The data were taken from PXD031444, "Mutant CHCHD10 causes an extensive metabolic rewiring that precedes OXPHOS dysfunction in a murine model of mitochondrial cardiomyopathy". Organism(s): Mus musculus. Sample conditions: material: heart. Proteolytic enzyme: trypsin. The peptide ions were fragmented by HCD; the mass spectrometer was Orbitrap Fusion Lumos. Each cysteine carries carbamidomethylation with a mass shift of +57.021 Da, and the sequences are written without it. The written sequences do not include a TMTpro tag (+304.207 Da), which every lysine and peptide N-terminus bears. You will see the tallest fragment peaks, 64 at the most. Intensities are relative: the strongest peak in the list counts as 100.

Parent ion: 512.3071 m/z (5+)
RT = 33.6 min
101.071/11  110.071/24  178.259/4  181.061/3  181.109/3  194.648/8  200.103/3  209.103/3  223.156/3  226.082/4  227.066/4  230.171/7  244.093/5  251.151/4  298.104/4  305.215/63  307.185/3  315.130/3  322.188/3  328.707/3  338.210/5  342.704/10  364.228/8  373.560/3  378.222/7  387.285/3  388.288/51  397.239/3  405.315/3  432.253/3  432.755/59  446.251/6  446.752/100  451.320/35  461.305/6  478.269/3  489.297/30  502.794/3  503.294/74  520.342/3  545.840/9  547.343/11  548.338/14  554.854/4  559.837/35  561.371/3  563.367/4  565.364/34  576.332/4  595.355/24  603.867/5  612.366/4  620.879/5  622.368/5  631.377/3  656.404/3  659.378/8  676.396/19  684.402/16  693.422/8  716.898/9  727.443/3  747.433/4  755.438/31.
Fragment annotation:
- y(1) +K, 451.320
- y(2) +N, 565.364
- y(3) +Q, 693.422
- y(4)++ +K, 563.367
- y(5)++ +D, 620.879
- b(2) +EL, 547.343
- b(3) +H, 684.402
- b(3)++, 342.704
- b(4) +A, 755.438
- b(4)++, 378.222
- b(5)++ +H, 446.752
- b(6)++ +L, 503.294
- b(7)++ +L, 559.837
- b(7)+++, 373.560
- b(8)++ +A, 595.355
- b(8)+++, 397.239
- b(9)++ +Q, 659.378
- b(10)++ +D, 716.898
- b(10)+++, 478.269
- b(11)+++ +K, 622.368
- y(2)-NH3, 548.338
- y(3)-NH3, 676.396
- y(4)-NH3++, 554.854
- y(5)-NH3++, 612.366
- a(3), 656.404
- a(4), 727.443
- int HA-CO, 181.109
- int AQ, 200.103
- int HA, 209.103
- int LH-CO, 223.156
- int QD, 244.093
- int LH, 251.151
- int AQD, 315.130
- int LHA, 322.188
- int KQ, 561.371
- int AQDK, 747.433
- Q immonium, 101.071
- H immonium, 110.071
- tag ion, 305.215
Best candidate: ELHAHLLAQDKQNK
Chance of being right: 99%
Calculated monoisotopic mass: 2556.4958 Da
Precursor error: +1.3 ppm
Cleavages seen: 12 of 13
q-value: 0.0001
Species: Mus musculus
Order not shown by the fragments: E1-L2